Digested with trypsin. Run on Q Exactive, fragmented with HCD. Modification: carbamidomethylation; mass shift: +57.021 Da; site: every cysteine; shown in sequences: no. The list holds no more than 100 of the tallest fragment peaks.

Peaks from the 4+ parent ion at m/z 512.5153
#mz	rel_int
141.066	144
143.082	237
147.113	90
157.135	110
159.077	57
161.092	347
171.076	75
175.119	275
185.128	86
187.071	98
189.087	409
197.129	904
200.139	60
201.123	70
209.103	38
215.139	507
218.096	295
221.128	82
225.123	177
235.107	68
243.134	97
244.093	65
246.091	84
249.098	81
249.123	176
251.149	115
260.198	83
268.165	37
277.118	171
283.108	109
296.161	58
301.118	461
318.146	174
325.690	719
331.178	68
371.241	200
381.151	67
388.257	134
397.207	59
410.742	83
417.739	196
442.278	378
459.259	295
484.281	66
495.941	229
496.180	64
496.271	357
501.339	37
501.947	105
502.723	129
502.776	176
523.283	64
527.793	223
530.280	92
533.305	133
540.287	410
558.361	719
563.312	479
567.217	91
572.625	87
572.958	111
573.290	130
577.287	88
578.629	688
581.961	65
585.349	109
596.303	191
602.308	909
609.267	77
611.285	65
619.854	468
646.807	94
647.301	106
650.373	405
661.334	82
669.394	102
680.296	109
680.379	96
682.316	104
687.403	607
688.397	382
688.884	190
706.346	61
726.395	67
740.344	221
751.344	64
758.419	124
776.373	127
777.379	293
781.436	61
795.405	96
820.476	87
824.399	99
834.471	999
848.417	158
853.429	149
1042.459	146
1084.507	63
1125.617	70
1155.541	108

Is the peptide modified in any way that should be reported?
Negative.

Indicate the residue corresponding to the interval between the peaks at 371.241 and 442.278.
Taking the difference yields 71.037, in agreement with alanine (A), residue mass 71.037.

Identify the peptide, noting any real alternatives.
ELADDQHLASFGIHAAPVR, 99%

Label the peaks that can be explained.
y1 = 175.119 | y3 = 371.241 | y4 = 442.278 | y6 = 650.373 | y6++ = 325.690 | y8 = 820.476 | y8++ = 410.742 | y9++ = 484.281 | y10++ = 527.793 | y11 = 1125.617 | y11++ = 563.312 | y12++ = 619.854 | y13+++ = 459.259 | y14+++ = 501.947 | y15+++ = 540.287 | y16+++ = 578.629 | y17+++ = 602.308 | b2 = 243.134 | b2-H2O = 225.123 | b3-H2O = 296.161 | a2 = 215.139 | APV internal = 268.165 | DQH internal = 381.151 | DDQH internal = 496.180